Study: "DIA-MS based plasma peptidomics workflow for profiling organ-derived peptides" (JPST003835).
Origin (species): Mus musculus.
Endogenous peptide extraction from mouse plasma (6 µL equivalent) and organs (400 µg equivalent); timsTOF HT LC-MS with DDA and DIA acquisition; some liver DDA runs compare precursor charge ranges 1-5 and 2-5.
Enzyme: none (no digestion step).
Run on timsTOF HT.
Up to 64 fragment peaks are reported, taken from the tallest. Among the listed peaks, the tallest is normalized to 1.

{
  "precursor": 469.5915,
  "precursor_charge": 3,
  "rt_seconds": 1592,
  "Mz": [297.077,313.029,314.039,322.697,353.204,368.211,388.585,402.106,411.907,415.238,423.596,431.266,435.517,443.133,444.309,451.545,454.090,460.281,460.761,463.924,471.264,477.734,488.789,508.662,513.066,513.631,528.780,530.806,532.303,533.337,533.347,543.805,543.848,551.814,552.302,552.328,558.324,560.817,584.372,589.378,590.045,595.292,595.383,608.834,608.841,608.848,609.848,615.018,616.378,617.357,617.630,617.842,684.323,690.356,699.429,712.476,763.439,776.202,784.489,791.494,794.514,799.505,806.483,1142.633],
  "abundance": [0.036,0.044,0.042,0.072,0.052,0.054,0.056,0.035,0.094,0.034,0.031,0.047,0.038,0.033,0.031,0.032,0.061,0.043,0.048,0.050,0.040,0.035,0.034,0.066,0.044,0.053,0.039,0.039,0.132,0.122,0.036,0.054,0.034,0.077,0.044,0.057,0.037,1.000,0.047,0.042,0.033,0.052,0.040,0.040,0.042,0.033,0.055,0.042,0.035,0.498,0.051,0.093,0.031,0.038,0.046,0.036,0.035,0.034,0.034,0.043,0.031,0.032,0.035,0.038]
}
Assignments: y3 = 444.309; y5^2 = 322.697; y7^2 = 460.281; y8^2 = 488.789; y9^2 = 532.303; y10^2 = 560.817; y11^2 = 617.357; y11^3 = 411.907; y10-18^2 = 551.814; y10-17^2 = 552.302; y11-17^2 = 608.841; precursor-17^3 = 463.924
Top hit: (ac)-MLGSGFKAERLR
How sure: 99%
Lower-ranked matches: none
Precursor mass error: +1.9 ppm
Bonds covered: 7 of 11
Protein match: IST1 homolog (Ist1, Q9CX00)
Protein's organism: Mus musculus
Precursor neutral mass: 1405.753 Da